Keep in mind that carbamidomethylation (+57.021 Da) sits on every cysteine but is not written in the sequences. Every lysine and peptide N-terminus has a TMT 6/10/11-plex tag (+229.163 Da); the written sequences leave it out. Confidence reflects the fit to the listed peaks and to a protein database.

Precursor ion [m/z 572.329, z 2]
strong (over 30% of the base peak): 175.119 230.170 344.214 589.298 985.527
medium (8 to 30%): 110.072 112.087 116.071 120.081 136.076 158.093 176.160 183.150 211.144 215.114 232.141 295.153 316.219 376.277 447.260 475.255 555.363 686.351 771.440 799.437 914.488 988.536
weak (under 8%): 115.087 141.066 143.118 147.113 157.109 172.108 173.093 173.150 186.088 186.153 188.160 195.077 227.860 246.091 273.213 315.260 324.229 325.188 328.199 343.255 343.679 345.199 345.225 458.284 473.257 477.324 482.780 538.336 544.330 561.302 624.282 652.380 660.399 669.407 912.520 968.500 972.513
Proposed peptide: NMNPLLGR (99%)
Molecular formula: C46[13C]4H87N14[15N]O13S; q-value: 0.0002; From protein: Sideroflexin-1-3 (Sfxn1-3, Q9VN13); Location: 170-177; Precursor neutral mass: 1142.643 Da; Order not shown by the fragments: none
Peak labels: 112.087 imm(R-NH3) | 157.109 y1-H2O | 158.093 y1-NH3 | 175.119 y1 | 183.150 int(PL-CO) | 211.144 int(PL) | 215.114 y2-NH3 | 230.170 tag ion | 232.141 y2 | 246.091 int(MN) | 316.219 a1 | 324.229 int(PLL) | 325.188 int(NPL) | 328.199 y3-NH3 | 344.214 b1 | 345.225 y3 | 447.260 a2 | 475.255 b2 | 538.336 y5-NH3 | 555.363 y5 | 561.302 a3 | 589.298 b3 | 652.380 y6-NH3 | 669.407 y6 | 686.351 b4 | 771.440 a5 | 799.437 b5 | 912.520 b6

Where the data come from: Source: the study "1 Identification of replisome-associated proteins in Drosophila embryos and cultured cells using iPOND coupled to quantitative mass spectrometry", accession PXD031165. organism=Drosophila melanogaster. Conditions of this sample: extract: iPOND streptavidin pull-down of EdU-labelled nascent chromatin; multiplexed conditions: EdU pulse and thymidine chase replicates. Digestion was done with trypsin. The spectra were recorded with HCD fragmentation.